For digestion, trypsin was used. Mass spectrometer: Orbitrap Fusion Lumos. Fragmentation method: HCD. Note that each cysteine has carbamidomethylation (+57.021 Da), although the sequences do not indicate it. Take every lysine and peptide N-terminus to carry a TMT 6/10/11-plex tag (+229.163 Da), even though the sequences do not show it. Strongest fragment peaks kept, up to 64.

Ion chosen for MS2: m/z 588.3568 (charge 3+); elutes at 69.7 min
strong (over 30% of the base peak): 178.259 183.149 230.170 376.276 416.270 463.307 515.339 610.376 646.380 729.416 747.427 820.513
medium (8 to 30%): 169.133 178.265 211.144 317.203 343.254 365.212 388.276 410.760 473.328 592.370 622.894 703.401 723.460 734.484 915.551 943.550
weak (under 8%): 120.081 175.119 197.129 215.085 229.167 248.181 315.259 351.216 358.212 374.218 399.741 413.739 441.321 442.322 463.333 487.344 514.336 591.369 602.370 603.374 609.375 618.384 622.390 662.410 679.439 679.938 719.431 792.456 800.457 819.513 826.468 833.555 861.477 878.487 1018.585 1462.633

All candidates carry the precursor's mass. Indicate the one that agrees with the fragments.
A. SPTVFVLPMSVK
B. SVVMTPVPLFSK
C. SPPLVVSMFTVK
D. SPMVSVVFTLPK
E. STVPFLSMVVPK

(B)
Matched b and y ion counts: 2 for A, 12 for B, 3 for C, 3 for D and 3 for E.

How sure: 99%
Identified fragments: F immonium = 120.081, int. PV-CO = 169.133, int. PL-CO = 183.149, int. PV = 197.129, int. PL = 211.144, whole tag = 230.170, b1 = 317.203, int. PLF = 358.212, y1 = 376.276, a2 = 388.276, y5^2 = 410.760, b2 = 416.270, y2 = 463.307, a3 = 487.344, b3 = 515.339, y3-H2O = 592.370, y3 = 610.376, a4 = 618.384, b4 = 646.380, a5 = 719.431, y4 = 723.460, b5-H2O = 729.416, b5 = 747.427, y5 = 820.513, b6-H2O = 826.468, a7 = 915.551, b7 = 943.550